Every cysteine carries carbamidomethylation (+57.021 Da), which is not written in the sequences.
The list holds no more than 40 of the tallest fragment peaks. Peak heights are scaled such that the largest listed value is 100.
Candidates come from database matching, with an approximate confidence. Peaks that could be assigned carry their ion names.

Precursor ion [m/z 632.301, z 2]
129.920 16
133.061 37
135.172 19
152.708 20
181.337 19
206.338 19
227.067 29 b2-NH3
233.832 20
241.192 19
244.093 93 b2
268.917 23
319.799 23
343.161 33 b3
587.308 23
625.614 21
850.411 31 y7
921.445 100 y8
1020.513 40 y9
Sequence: DQVANS(+27.99)AFVER (35%)

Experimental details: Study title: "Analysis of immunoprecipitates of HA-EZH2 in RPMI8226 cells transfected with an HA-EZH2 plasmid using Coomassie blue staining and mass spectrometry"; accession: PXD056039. This one is from Homo sapiens. Sample conditions: strain: RPMI8226; material: myeloma cell line immunoprecipitate; genotype: transfected with HA-EZH2 plasmid; treatment: anti-HA immunoprecipitation (bait HA-EZH2); extract: anti-HA immunoprecipitate, SDS-PAGE gel band, trypsin digest. Cleaved with trypsin. The peptide ions were fragmented by HCD; the mass spectrometer was LTQ Orbitrap.